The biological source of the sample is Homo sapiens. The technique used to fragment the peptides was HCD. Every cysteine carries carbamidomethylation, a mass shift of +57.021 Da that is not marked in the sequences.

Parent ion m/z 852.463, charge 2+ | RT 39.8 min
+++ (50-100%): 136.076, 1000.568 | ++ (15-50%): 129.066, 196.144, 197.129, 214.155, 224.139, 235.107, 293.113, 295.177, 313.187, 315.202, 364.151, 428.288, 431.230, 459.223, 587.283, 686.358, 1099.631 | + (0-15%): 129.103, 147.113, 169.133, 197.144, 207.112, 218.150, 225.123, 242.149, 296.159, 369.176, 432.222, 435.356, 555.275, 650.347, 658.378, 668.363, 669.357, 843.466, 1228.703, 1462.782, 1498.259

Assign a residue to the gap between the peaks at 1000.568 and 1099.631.
Observed difference: 99.063. Matching residue: valine (V). Residue mass: 99.068.

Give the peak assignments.
- y1-H2O, 129.103
- imm(Y), 136.076
- y1, 147.113
- VP-CO internal, 169.133
- VP internal, 197.129
- AY-CO internal, 207.112
- a2, 214.155
- y2, 218.150
- b2-H2O, 224.139
- b2-NH3, 225.123
- AY internal, 235.107
- b2, 242.149
- YE internal, 293.113
- b3-H2O, 295.177
- b3-NH3, 296.159
- b3, 313.187
- y3, 315.202
- AYE internal, 364.151
- y4, 428.288
- b4-NH3, 459.223
- b5-H2O, 587.283
- b6-H2O, 686.358
- prec-H2O++, 843.466
- y10, 1000.568
- y11, 1099.631
- y14, 1462.782

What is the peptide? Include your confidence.
1. QIAYEVPTSTSVLPAK [firm, 99%]